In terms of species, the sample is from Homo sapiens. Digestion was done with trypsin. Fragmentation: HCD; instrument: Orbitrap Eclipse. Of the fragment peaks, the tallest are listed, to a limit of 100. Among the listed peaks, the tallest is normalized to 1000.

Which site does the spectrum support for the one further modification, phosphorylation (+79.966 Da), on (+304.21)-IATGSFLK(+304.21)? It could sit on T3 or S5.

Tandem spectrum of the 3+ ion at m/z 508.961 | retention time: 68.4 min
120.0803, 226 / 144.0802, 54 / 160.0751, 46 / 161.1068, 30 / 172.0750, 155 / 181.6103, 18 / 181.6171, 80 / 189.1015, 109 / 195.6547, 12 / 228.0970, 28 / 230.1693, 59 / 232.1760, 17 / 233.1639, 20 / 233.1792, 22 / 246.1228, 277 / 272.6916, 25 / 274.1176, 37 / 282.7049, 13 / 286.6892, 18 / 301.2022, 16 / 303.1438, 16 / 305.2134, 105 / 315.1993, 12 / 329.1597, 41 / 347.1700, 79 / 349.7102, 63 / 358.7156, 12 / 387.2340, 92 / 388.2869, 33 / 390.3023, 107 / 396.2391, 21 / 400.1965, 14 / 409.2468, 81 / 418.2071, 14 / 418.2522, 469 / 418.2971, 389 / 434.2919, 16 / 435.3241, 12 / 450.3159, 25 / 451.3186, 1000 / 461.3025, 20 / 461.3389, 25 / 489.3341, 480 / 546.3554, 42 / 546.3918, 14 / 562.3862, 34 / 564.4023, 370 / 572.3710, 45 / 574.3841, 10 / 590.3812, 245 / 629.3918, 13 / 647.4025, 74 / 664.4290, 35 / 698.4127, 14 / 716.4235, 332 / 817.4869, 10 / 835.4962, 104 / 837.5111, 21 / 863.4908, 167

So it is S5: (+304.21)-IATGS(+79.97)FLK(+304.21). Ion evidence (b_3 at 590.3812 and b_4 at 647.4025) fits S5, not T3.

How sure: 98%
Interpreted peaks:
ion	m/z
y_1	451.32
y_2	564.40
y_2++	282.70
b_1	418.30
b_2	489.33
b_3	590.38
b_4	647.40
y_1-NH3	434.29
y_2-H2O	546.39
y_5-H3PO4	837.51
b_3-H2O	572.37
b_4-H2O	629.39
b_5-H3PO4	716.42
b_6-H3PO4	863.49
a_1	390.30
a_2	461.34
a_3	562.39
F immonium	120.08
whole tag	305.21